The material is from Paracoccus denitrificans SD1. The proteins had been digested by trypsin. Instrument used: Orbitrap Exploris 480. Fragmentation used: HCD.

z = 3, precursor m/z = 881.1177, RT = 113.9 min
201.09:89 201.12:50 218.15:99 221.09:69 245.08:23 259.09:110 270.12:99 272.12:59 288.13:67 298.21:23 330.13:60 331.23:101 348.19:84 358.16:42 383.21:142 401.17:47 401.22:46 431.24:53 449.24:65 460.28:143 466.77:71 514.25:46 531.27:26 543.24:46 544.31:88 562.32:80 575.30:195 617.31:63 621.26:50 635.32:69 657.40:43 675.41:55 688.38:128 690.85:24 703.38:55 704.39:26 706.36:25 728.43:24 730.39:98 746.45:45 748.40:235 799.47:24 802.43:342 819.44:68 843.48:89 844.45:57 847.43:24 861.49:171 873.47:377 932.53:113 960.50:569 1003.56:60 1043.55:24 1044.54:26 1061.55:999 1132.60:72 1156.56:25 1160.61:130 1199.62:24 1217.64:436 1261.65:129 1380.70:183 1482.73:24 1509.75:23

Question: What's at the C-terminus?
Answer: It is lysine (K).

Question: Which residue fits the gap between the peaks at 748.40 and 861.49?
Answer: The peaks are 113.09 apart, matching leucine or isoleucine (L/I) with residue mass 113.08.

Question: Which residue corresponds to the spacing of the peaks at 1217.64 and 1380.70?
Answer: The two peaks differ by 163.06; this matches tyrosine (Y), residue mass 163.06.

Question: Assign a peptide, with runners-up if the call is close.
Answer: {"WTLYALIAAEEYGVTSANIDELAK": 0.99}

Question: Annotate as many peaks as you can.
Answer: 201.09: int. AE | 201.12: y2-NH3 | 218.15: y2 | 221.09: int. YG | 245.08: int. DE | 259.09: int. EE | 270.12: b2-H2O | 272.12: int. AAE | 288.13: b2 | 298.21: int. ALI | 330.13: int. AEE | 331.23: y3 | 348.19: int. LYA | 358.16: int. IDE | 383.21: b3-H2O | 401.17: int. AAEE | 401.22: b3 | 449.24: int. TLYA | 460.28: y4 | 531.27: y10++ | 575.30: y5 | 617.31: b5-H2O | 635.32: b5 | 688.38: y6 | 690.85: y13++ | 730.39: b6-H2O | 748.40: b6 | 802.43: y7 | 843.48: b7-H2O | 861.49: b7 | 873.47: y8 | 932.53: b8 | 960.50: y9 | 1003.56: b9 | 1061.55: y10 | 1132.60: b10 | 1160.61: y11 | 1199.62: y12-H2O | 1217.64: y12 | 1261.65: b11 | 1380.70: y13 | 1509.75: y14

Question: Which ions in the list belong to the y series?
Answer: y2, y3, y4, y5, y6, y7, y8, y9, y10, y11, y12, y13 and y14.

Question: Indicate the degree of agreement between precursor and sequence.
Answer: The calculated m/z comes out at 881.1180, for an error of -0.4 ppm.

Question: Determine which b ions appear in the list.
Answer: b2, b3, b5, b6, b7, b8, b9, b10 and b11.